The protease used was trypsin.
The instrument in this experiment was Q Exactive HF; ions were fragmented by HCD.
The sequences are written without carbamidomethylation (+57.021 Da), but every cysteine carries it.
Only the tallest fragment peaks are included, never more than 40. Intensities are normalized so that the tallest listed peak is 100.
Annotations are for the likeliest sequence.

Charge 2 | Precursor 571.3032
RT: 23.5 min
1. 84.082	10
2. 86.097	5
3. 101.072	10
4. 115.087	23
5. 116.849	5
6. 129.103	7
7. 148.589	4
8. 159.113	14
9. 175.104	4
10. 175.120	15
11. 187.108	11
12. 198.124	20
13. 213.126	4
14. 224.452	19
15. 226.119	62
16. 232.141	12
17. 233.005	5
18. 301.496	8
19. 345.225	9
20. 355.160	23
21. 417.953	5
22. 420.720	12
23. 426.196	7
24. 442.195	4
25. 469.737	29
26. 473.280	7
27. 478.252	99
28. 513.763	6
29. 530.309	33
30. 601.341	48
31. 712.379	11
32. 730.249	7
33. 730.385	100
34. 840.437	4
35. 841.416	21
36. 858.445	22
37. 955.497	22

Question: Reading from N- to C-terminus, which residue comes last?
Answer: That is arginine (R).

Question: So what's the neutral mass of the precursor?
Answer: Neutral mass = 2 × (m/z − 1.00728) = 1140.592 Da.

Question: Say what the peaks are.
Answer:
ion	m/z
y1	175.120
y2	232.141
y3	345.225
y4	473.280
y5	530.309
y6	601.341
y7	730.385
y8	858.445
y9	955.497
y9^2	478.252
b2	187.108
y7-H2O	712.379
y8-H2O	840.437
y8-NH3	841.416
y8-H2O^2	420.720
y9-NH3^2	469.737
a2	159.113
int. PQ-CO	198.124
int. PQ	226.119
int. PQE	355.160
int. PQEA	426.196
int. SPQE	442.195
immonium L/I	86.097
immonium Q	101.072

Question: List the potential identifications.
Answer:
#1 VSPQEAGQIGR, probability 0.99

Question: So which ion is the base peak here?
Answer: m/z 730.385: y7, the last 7 residues (EAGQIGR), charge 1+.

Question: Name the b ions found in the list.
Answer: b2.